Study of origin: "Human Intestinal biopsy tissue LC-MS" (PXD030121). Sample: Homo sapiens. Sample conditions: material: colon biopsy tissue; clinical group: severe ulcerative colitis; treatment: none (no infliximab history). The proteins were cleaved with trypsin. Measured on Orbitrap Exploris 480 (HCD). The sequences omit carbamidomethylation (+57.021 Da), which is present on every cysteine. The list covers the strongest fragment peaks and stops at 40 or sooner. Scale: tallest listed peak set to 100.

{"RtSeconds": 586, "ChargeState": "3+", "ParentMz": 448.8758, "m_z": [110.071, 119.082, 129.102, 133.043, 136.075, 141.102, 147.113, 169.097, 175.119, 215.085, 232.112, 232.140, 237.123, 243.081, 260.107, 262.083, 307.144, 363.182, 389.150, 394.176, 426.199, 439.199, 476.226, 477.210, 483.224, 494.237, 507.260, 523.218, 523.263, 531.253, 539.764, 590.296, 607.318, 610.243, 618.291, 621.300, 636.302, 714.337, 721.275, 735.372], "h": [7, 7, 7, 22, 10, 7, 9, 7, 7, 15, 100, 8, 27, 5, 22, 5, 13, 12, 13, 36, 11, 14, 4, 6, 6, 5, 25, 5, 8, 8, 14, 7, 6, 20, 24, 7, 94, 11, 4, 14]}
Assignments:
ion	m/z
imm. C(cam)	133.043
y(5)	610.243
b(6)	735.372
y(3)	363.182
y(7)^2+	426.199
y(2)	232.140
y(1)	175.119
imm. H	110.071
b(5)-NH3	590.296
b(5)	607.318
b(4)-NH3	477.210
y(4)	523.218
b(4)	494.237
y(6)-NH3	721.275
b(4)-H2O	476.226
Possible peptides:
1) QVHEIQSCMGR (99%)
Mods: only the fixed ones
Elemental formula: C53H89N19O18S2
Bond coverage: 7 of 10
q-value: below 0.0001
Species: Homo sapiens
Neutral mass: 1343.606 Da
Order taken from the database: Q1-E4
Likely co-fragmented peptide: CVEISCK/2 at m/z 448.20, with y(1) 147.113, b(2) 260.107, y(2) 307.144, b(3) 389.150, y(3) 394.176, y(4) 507.260, y(5) 636.302